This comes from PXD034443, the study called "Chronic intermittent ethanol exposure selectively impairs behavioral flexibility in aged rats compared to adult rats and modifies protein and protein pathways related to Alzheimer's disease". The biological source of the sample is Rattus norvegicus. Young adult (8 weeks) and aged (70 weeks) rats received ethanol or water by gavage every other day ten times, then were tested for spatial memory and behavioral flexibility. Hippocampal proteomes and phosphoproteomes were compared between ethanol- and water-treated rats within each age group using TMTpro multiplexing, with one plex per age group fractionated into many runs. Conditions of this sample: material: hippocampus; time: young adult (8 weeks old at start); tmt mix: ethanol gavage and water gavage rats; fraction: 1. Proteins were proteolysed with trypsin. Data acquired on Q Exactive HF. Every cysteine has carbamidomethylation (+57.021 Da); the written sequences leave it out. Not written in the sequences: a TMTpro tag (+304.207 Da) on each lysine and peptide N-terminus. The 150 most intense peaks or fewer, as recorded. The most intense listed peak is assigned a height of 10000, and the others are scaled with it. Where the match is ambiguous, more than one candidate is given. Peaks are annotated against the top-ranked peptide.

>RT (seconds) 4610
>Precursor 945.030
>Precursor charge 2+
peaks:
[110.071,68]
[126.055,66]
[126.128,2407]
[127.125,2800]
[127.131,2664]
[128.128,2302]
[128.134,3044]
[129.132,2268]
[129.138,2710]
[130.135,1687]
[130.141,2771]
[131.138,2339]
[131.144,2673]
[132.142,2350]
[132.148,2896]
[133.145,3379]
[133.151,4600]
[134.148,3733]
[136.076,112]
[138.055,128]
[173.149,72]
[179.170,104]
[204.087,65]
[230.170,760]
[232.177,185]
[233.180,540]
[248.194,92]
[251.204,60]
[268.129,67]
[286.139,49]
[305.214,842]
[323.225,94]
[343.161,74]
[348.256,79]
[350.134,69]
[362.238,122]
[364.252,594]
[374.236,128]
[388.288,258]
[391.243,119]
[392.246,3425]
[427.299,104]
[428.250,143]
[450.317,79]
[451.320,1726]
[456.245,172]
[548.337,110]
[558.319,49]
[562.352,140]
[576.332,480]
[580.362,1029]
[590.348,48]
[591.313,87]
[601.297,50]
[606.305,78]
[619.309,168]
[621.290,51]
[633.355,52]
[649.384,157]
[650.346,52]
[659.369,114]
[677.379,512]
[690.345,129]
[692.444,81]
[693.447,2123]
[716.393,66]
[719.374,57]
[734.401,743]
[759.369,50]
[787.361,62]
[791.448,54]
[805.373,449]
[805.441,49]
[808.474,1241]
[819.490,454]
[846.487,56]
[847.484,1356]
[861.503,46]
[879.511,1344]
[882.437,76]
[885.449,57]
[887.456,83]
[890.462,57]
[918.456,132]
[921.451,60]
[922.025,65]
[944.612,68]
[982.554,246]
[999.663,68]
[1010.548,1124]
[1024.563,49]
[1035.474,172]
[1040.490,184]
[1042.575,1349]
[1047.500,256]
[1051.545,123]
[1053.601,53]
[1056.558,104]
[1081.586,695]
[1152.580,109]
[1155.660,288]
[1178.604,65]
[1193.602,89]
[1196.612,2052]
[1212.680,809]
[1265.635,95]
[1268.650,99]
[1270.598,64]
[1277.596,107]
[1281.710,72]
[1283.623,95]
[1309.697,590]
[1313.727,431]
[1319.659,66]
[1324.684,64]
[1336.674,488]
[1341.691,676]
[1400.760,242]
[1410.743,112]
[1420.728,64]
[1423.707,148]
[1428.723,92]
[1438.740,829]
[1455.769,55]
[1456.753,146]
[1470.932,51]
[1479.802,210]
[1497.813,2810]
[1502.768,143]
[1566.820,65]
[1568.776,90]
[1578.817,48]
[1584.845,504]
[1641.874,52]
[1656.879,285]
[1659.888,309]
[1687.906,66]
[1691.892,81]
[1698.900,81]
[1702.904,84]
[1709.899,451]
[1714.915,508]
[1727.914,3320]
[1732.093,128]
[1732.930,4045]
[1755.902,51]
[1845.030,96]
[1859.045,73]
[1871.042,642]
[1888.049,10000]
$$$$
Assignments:
m/z 126.128: reporter
m/z 127.125: reporter
m/z 127.131: reporter
m/z 128.128: reporter
m/z 128.134: reporter
m/z 129.132: reporter
m/z 129.138: reporter
m/z 130.135: reporter
m/z 130.141: reporter
m/z 131.138: reporter
m/z 131.144: reporter
m/z 132.142: reporter
m/z 132.148: reporter
m/z 133.145: reporter
m/z 133.151: reporter
m/z 134.148: reporter
m/z 136.076: immonium Y
m/z 268.129: int. PST-H2O
m/z 286.139: int. PST
m/z 305.214: cleaved tag
m/z 343.161: int. PSTG
m/z 350.134: int. YAN[+0.9840]
m/z 364.252: a1
m/z 392.246: b1
m/z 451.320: y1
m/z 456.245: int. PSTGL
m/z 548.337: a3
m/z 558.319: b3-H2O
m/z 562.352: y2-H2O
m/z 576.332: b3
m/z 580.362: y2
m/z 619.309: int. PSTGLY
m/z 649.384: a4
m/z 659.369: b4-H2O
m/z 677.379: b4
m/z 693.447: y3
m/z 716.393: b5-H2O
m/z 734.401: b5
m/z 791.448: y4-NH3
m/z 808.474: y4
m/z 819.490: a6
m/z 847.484: b6
m/z 861.503: y5-H2O
m/z 879.511: y5
m/z 982.554: a7
m/z 1010.548: b7
m/z 1024.563: y6-H2O
m/z 1042.575: y6
m/z 1081.586: b8
m/z 1155.660: y7
m/z 1178.604: b9-H2O
m/z 1196.612: b9
m/z 1212.680: y8
m/z 1309.697: b10
m/z 1313.727: y9
m/z 1400.760: y10
m/z 1410.743: a11
m/z 1420.728: b11-H2O
m/z 1438.740: b11
m/z 1479.802: y11-H2O
m/z 1497.813: y11
Peptide call: SPSTGLYAN[+0.9840]LEK
Conf.: secure
Runners-up: nothing close
Chemical formula: C72[13C]14H139N15[15N]4O27; Calculated monoisotopic mass: 1888.0439 Da; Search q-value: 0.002; Precursor neutral mass: 1888.045 Da